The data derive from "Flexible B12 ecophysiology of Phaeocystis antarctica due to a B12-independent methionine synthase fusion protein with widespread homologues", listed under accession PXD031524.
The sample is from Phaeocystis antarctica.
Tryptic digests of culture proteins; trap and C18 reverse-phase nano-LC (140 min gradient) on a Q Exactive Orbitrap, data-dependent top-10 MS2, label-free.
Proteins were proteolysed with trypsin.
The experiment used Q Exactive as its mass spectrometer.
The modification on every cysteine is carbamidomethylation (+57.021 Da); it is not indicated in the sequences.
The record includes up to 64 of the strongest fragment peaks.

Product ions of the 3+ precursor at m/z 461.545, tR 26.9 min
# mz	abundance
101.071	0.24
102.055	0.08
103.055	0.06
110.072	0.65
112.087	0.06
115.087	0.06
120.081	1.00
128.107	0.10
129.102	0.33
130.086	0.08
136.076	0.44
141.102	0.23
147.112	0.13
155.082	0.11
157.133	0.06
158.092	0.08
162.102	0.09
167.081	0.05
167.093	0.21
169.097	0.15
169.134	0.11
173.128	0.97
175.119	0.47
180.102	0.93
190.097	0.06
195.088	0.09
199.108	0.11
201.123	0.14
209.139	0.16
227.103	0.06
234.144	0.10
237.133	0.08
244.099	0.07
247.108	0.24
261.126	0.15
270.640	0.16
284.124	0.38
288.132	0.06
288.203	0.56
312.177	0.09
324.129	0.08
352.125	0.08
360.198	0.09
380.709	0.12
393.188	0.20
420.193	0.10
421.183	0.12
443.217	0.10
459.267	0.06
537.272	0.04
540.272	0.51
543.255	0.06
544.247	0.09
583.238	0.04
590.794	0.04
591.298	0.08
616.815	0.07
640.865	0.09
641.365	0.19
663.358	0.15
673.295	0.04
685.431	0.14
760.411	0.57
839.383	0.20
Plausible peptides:
1) IM[Oxidation]PADPSDPMHR (very strong)
Formula: C57H91N17O19S2
Monoisotopic mass: 1381.6119 Da
Share of listed intensity explained: 25%
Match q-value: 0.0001
Protein: K Homology domain-containing protein (PANT1444_LOCUS6999, A0A7S0EE98)
Location: 142-153
Protein's organism: Phaeocystis antarctica
Precursor neutral mass: 1381.613 Da
Fragment assignments: 175.12: y1 | 312.18: y2 | 443.22: y3 | 540.27: y4 | 270.64: y4^2 | 839.38: y7 | 420.19: y7^2 | 261.13: b2 | 544.25: b5 | 158.09: y1-NH3 | 284.12: internal PAD | 583.24: internal PADPSD | 110.07: imm H | 112.09: imm R-NH3